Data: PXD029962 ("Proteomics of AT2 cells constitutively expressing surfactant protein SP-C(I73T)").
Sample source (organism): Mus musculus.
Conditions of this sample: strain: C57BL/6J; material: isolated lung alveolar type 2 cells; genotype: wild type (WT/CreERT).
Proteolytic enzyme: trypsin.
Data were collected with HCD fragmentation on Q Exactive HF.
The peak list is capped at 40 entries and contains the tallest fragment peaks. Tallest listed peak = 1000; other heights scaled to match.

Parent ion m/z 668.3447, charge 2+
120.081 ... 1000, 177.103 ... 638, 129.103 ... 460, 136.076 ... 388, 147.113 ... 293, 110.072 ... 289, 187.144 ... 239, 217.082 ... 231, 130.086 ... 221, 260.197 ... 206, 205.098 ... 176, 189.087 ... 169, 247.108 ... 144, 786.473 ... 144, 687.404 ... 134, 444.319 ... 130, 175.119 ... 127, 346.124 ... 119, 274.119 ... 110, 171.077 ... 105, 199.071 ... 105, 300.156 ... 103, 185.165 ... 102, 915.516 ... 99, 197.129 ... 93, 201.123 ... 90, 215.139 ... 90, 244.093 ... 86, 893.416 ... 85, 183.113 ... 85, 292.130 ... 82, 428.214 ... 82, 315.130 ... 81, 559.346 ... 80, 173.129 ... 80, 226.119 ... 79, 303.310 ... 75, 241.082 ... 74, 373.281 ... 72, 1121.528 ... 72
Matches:
1) GFSEEVQDALIK (almost certain)
PTMs: none
Chemical formula: C59H94N14O21
Calculated monoisotopic mass: 1334.6718 Da
Precursor mass error: +2.3 ppm
Share of listed intensity explained: 68%
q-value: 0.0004
From protein: Dynein axonemal heavy chain 5 (Dnah5, Q8VHE6)
Residues the ladder does not order: G1-F2
Peak identities: [(147.113, "y1"), (260.197, "y2"), (373.281, "y3"), (444.319, "y4"), (559.346, "y5"), (687.404, "y6"), (786.473, "y7"), (915.516, "y8"), (205.098, "b2"), (292.130, "b3"), (129.103, "y1-H2O"), (130.086, "y1-NH3"), (274.119, "b3-H2O"), (177.103, "a2"), (189.087, "SE-CO internal"), (199.071, "SE-H2O internal"), (217.082, "SE internal"), (244.093, "QD internal"), (300.156, "DAL internal"), (315.130, "QDA internal"), (346.124, "SEE internal"), (428.214, "QDAL internal"), (120.081, "Imm-F")]